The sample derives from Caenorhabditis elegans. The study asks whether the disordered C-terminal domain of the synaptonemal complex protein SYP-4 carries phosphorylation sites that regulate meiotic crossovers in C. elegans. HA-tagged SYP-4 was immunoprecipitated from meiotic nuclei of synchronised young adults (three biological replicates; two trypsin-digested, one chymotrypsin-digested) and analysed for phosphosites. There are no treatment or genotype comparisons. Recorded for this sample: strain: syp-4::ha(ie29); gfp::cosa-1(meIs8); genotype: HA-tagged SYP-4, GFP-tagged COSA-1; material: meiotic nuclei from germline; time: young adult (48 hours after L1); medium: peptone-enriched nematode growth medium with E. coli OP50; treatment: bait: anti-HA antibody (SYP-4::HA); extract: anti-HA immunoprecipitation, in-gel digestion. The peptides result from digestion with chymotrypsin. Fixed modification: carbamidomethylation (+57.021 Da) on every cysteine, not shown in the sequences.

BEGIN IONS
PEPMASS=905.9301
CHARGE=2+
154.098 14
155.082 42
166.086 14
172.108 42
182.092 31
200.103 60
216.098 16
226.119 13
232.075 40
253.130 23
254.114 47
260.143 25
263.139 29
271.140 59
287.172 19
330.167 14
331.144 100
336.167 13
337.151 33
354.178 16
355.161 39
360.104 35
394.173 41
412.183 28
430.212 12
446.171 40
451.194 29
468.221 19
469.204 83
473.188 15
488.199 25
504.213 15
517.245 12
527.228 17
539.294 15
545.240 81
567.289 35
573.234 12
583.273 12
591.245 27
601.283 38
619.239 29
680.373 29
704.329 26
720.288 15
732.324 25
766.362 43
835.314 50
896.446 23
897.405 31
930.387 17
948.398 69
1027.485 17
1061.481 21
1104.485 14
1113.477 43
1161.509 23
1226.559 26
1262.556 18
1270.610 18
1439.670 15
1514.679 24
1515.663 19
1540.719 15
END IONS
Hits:
* QAATGGVISEMKDEDLF: almost certain
Calculated mass: 1809.8455 Da; Matched intensity: 50%; Cleavages seen: 8 of 16; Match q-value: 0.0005; Source protein: Ribosome biogenesis protein NOP53 (Y39B6A.33, Q9NEU5); Organism: Caenorhabditis elegans
Annotated peaks: y1 166.09 | a2 172.11 | b2-H2O 182.09 | b2 200.10 | internal-TGG 216.10 | b3-H2O 253.13 | b3-NH3 254.11 | internal-MK 260.14 | b3 271.14 | internal-ISE 330.17 | b4-H2O 354.18 | b4-NH3 355.16 | internal-DED 360.10 | b5-NH3 412.18 | b6-H2O 468.22 | b6-NH3 469.20 | internal-DEDL 473.19 | internal-KDED 488.20 | internal-EMKD 504.21 | b7-H2O 567.29 | b8-H2O 680.37 | y6 766.36 | b10-H2O 896.45 | y7 897.41 | b11-H2O 1027.49 | y9 1113.48 | y10 1226.56 | b13-H2O 1270.61 | y13 1439.67 | b15-H2O 1514.68 | b15-NH3 1515.66 | y14 1540.72